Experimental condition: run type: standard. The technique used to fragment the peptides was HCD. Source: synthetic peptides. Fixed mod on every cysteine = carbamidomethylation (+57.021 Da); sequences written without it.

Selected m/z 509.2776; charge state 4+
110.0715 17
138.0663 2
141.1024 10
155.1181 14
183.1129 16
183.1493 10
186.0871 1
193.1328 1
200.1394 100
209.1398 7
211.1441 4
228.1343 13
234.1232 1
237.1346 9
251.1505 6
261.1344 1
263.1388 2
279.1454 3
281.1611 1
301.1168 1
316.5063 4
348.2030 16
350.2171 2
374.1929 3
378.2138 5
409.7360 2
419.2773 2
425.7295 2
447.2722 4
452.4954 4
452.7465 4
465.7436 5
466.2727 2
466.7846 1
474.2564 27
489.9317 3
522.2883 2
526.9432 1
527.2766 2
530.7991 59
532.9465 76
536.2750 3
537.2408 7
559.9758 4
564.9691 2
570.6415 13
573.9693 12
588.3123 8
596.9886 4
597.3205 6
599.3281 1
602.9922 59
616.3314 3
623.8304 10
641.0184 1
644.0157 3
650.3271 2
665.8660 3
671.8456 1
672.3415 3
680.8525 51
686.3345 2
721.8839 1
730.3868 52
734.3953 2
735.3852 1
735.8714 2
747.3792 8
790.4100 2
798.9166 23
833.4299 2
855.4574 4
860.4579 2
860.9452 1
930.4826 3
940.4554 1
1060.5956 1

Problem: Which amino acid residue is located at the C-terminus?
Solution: Glutamate (E)

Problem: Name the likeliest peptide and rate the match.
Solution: NIPLHVNADLPSFGRVRE [99%]

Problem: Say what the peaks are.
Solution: 110.0715 imm. H | 183.1493 int. IP-CO | 186.0871 int. NA | 200.1394 a2 | 209.1398 int. HV-CO | 211.1441 int. IP | 228.1343 b2 | 237.1346 int. HV | 251.1505 int. LH | 301.1168 int. NAD | 316.5063 y8^3+ | 348.2030 int. PLH | 350.2171 int. LHV | 425.7295 y7^2+ | 447.2722 int. PLHV | 452.4954 y16^4+ | 452.7465 y16^4+ M+1 | 465.7436 y8-NH3^2+ | 474.2564 y8^2+ | 522.2883 y9-NH3^2+ | 530.7991 y9^2+ | 532.9465 y14^3+ | 570.6415 y15^3+ | 588.3123 y10^2+ | 599.3281 y5-NH3 | 602.9922 y16^3+ | 623.8304 y11^2+ | 671.8456 y12-H2O^2+ | 672.3415 y12-NH3^2+ | 680.8525 y12^2+ | 730.3868 y13^2+ | 790.4100 y14-NH3^2+ | 798.9166 y14^2+ | 833.4299 y7-NH3 | 855.4574 y15^2+ | 930.4826 y8-NH3 | 1060.5956 y9